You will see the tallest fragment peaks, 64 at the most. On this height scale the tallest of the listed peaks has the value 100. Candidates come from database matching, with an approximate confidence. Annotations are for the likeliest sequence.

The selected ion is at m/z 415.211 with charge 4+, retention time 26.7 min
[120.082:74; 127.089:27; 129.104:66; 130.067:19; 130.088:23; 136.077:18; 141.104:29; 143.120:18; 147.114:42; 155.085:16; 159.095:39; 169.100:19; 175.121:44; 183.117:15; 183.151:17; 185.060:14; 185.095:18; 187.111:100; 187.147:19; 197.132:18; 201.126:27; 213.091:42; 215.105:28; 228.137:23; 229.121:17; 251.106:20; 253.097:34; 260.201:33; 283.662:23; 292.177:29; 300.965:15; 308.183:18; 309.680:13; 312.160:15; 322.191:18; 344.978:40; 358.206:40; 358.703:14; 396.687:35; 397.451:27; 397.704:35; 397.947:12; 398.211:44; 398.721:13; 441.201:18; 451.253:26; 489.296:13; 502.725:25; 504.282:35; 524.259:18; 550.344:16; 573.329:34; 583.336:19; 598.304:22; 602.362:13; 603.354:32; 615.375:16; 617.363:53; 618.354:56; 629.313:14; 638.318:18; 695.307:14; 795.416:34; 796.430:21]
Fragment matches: y1 +K (147.114), y2 +L (260.201), y4 +WH (583.336), y4++ (292.177), y6 +PD (795.416), y6++ (398.211), y8++ +HD (524.259), y10++ +EV (638.318), y13++++ +PDV (397.451), b2 +AP (169.100), y1-H2O (129.104), y1-NH3 (130.088), y4-NH3++ (283.662), y10-H2O++ (629.313), a2 (141.104), internal-PDV (312.160), internal-PDVE (441.201), imm. W (159.095), y13++++ isotope (397.704)
Suggested sequence: APDVEVHDPDWHLK
Estimated probability: 99%
Modifications: none
Chemical formula: C75H108N20O23
Cleavages seen: 8 of 13
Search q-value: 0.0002
Protein match: Neuroblast differentiation-associated protein AHNAK (AHNAK, Q09666)
Taxon: Homo sapiens
Termini: one end was not made by the enzyme

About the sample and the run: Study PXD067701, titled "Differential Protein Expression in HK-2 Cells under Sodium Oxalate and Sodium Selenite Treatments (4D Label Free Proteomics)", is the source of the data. The sample is from Homo sapiens. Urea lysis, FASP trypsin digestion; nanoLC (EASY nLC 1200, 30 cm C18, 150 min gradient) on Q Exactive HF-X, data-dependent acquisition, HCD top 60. Cleaved with trypsin. Fragmentation | HCD.